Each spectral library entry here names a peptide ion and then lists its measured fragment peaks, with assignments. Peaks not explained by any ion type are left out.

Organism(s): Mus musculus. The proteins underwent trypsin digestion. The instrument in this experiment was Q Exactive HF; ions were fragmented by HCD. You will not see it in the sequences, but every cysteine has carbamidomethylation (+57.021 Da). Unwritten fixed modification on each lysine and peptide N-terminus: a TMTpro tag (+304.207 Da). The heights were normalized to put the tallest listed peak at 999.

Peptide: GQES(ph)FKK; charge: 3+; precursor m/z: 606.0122
305.214 914 cleaved tag
362.236 547 b1
442.316 135 y2(2+)
451.320 999 y1
462.302 174 a2
490.294 454 b2
515.852 199 y3(2+)
550.362 134 y4-H3PO4(2+)
573.352 809 p-H3PO4(3+)
591.346 260 a3
619.338 374 b3
688.359 433 b4-H3PO4
835.433 131 b5-H3PO4
1308.723 125 y5-H2O
Assignment confidence: almost certain

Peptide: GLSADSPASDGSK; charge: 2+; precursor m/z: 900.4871
305.214 372 cleaved tag
362.236 612 b1
371.156 64 int. ADSP
447.325 215 a2
451.320 554 y1
475.320 408 b2
534.358 58 a3
538.352 151 y2
544.342 100 b3-H2O
562.352 359 b3
577.363 63 y3-H2O
595.374 999 y3
605.395 68 a4
615.380 65 b4-H2O
633.389 141 b4
710.401 178 y4
748.416 972 b5
797.433 265 y5
807.453 76 a6
817.438 62 b6-H2O
835.449 314 b6
868.469 67 y6
965.523 291 y7
1003.539 63 b8
1034.545 66 y8-H2O
1052.554 335 y8
1205.595 201 b10
1238.613 45 y10
Assignment confidence: almost certain

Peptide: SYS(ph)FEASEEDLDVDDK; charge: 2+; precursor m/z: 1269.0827
120.081 66 immonium F
136.076 125 immonium Y
305.215 524 cleaved tag
364.251 142 a1
392.247 422 b1
451.320 999 y1
527.315 71 a2
537.301 49 b2-H2O
555.310 158 b2
566.347 365 y2
624.332 223 b3-H3PO4
681.377 162 y3
771.402 146 b4-H3PO4
780.444 163 y4
895.469 82 y5
900.443 170 b5-H3PO4
971.479 92 b6-H3PO4
1008.552 108 y6
1431.627 88 b10-H3PO4
1432.625 121 b10-H3PO4 iso1
Assignment confidence: highly likely

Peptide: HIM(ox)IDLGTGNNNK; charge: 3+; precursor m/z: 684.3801
159.076 32 int. GT
201.123 30 int. ID-CO
221.640 85 b1(2+)
229.118 31 int. ID
233.132 41 int. IM(ox)-CO
261.127 100 int. IM(ox)
278.182 334 b2(2+)
305.214 304 cleaved tag
351.700 781 b3(2+)
376.154 70 int. M(ox)ID
408.242 80 b4(2+)
414.278 201 a1
442.273 999 b1
451.320 409 y1
465.756 632 b5(2+)
489.238 33 int. IM(ox)ID
522.298 25 b6(2+)
527.363 93 a2
548.336 49 y2-NH3
550.808 28 b7(2+)
555.358 388 b2
565.363 230 y2
638.395 146 b3-CH4SO
662.379 43 y3-NH3
679.406 98 y3
702.394 76 b3
751.480 29 b4-CH4SO
776.424 23 y4-NH3
793.449 28 y4
833.444 50 y5-NH3
850.471 57 y5
866.506 133 b5-CH4SO
930.505 73 b5
991.515 35 y7-NH3
1008.540 31 y7
Assignment confidence: almost certain

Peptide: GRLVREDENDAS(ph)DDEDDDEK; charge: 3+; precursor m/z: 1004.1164
305.215 534 cleaved tag
443.799 171 b5(2+)
451.320 728 y1
508.321 116 b6(2+)
518.338 128 b2
557.321 267 b7-NH3(2+)
562.353 126 y2-H2O
565.834 780 b7(2+)
580.363 403 y2
630.356 92 b8(2+)
678.865 86 b9-NH3(2+)
687.377 129 b9(2+)
695.391 237 y3
735.885 103 b10-H2O(2+)
736.378 318 b10-NH3(2+)
744.891 999 b10(2+)
810.417 183 y4
814.921 99 b12-H3PO4(2+)
872.435 299 b13-H3PO4(2+)
929.947 252 b14-H3PO4(2+)
971.462 152 p-H3PO4(3+)
1054.487 93 y6
1109.494 96 b17-H3PO4(2+)
1113.635 93 b7-NH3
1130.661 180 b7
1167.007 137 b18-H3PO4(2+)
1169.514 99 y7
1424.603 114 y10-H3PO4
1471.747 102 b10-NH3
Assignment confidence: almost certain